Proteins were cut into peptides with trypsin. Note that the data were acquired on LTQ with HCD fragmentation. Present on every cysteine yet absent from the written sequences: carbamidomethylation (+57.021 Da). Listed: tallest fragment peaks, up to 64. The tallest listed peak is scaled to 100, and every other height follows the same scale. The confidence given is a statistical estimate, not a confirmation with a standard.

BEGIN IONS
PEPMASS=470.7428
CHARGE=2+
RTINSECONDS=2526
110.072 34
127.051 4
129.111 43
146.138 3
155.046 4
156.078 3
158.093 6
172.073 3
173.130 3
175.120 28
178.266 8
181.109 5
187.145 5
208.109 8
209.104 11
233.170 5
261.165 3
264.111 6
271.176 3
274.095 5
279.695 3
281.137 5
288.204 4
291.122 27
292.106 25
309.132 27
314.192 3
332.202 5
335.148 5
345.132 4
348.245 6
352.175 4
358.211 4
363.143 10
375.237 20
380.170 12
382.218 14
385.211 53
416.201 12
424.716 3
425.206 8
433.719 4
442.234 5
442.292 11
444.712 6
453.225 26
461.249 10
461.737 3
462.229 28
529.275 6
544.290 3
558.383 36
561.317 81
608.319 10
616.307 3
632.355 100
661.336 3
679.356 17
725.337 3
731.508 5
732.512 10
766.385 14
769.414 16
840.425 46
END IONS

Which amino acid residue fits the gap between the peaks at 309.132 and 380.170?
It works out to 71.038, which fits alanine (A) (residue mass 71.037).

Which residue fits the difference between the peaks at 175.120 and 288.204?
Observed 113.084, residue mass 113.084, matched to leucine or isoleucine (L/I).

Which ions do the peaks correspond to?
  175.120 y1 +R
  288.204 y2 +L
  375.237 y3 +S
  561.317 y4 +W
  632.355 y5 +A
  769.414 y6 +H
  385.211 y6(2+)
  442.234 y7(2+) +N
  172.073 b2 +GN
  309.132 b3 +H
  380.170 b4 +A
  158.093 y1-17
  271.176 y2-17
  358.211 y3-17
  544.290 y4-17
  433.719 y7-17(2+)
  155.046 b2-17
  291.122 b3-18
  292.106 b3-17
  363.143 b4-17
  281.137 a3
  352.175 a4
  461.737 p-18(2+)
  462.229 p-17(2+)
  181.109 int HA-28
  209.104 int HA
  110.072 immonium H

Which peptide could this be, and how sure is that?
GNHAWSLR, probability 99%

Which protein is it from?
Probable oxidoreductase (Aldo/keto reductase) protein (RHE_CH03774, Q2K3R3), residues 29 to 36.

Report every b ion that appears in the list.
b2, b3 and b4.

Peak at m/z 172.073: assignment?
The signal at m/z 172.073 corresponds to b2, namely the first 2 residues (GN), charge 1+.

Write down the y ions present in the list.
y1, y2, y3, y4, y5, y6 and y7.